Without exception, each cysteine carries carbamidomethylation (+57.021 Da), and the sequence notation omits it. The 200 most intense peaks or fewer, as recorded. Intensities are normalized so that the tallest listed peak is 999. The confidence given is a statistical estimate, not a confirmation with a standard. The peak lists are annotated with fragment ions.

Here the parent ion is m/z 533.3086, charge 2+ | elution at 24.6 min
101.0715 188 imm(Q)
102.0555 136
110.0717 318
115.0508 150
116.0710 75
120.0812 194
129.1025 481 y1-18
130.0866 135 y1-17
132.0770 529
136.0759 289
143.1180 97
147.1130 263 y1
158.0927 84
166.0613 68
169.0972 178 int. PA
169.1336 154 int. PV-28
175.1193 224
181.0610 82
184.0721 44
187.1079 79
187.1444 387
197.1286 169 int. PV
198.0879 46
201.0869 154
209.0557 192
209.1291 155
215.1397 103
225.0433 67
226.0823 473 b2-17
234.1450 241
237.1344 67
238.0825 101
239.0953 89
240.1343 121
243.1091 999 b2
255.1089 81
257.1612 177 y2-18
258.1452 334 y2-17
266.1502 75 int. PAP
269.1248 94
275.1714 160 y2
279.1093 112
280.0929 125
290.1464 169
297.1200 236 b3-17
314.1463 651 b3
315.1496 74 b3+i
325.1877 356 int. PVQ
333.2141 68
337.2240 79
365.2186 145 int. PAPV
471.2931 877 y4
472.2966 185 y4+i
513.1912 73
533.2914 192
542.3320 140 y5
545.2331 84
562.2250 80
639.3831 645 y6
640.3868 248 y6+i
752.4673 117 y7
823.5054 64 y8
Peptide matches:
  NQALPAPVQK: 99%
PTMs: none
Calculated monoisotopic mass: 1064.5978 Da
Error: +4.5 ppm
Specificity: one end was not made by the enzyme
Stretches of unproven order: N1-Q2, P7-V8

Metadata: This sample is of Equus caballus origin. The sample: material: synovial fluid; extract: native (no depletion). The protease here was trypsin. Mass spectrometer: Q Exactive.